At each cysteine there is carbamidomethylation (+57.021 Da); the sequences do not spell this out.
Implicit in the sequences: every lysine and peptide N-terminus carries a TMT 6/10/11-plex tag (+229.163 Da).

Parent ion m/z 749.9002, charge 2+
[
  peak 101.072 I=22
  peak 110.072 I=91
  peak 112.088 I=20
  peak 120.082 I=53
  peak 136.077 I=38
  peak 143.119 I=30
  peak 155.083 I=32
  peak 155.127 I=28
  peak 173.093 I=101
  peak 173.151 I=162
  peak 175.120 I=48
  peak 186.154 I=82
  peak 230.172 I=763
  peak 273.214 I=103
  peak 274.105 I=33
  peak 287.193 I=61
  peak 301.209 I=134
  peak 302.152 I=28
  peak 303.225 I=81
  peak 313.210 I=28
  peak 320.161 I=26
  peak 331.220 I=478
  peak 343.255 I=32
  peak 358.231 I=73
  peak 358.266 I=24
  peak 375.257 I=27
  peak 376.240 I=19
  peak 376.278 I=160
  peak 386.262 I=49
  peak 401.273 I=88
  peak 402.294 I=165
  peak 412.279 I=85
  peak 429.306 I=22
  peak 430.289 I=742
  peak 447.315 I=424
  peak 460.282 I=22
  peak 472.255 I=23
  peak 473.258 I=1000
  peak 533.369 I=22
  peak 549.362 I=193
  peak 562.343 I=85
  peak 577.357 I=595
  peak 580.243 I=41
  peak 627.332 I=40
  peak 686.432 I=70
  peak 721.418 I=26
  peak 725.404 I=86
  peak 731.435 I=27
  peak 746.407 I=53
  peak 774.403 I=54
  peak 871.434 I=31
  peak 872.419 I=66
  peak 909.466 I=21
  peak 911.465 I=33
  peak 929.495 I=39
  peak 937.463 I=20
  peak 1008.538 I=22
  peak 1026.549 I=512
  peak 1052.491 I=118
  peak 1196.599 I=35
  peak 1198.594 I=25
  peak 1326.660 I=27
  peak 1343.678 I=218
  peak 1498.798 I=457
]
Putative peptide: AGDPGFYDAK (secure, 99%)
Bonds covered: 9 of 9
Protein: 3-methylmercaptopropionyl-CoA dehydrogenase (H16_A0816, Q0KDF8)
Protein positions: 548-557
Precursor neutral mass: 1497.786 Da
Fragment matches: 376.278 [y(1)], 447.315 [y(2)], 562.343 [y(3)], 725.404 [y(4)], 929.495 [y(6)], 1026.549 [y(7)], 1198.594 [y(9)], 301.209 [b(1)], 358.231 [b(2)], 473.258 [b(3)], 627.332 [b(5)], 774.403 [b(6)], 937.463 [b(7)], 1052.491 [b(8)], 358.266 [y(1)-H2O], 429.306 [y(2)-H2O], 430.289 [y(2)-NH3], 1008.538 [y(7)-H2O], 273.214 [a(1)], 746.407 [a(6)], 909.466 [a(7)], 1498.798 [p], 155.083 [internal-PG], 302.152 [internal-PGF], 580.243 [internal-PGFYD], 120.082 [imm. F], 136.077 [imm. Y], 230.172 [whole tag]

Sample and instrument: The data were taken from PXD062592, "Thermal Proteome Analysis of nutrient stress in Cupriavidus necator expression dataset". The sample was taken from Cupriavidus necator H16. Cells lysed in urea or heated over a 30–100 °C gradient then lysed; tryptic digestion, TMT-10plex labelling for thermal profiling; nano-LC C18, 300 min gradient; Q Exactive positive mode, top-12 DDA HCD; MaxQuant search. Protease: trypsin. Analysis was carried out on Q Exactive. Fragment peaks have been charge-reduced to 1+ wherever their charge could be determined.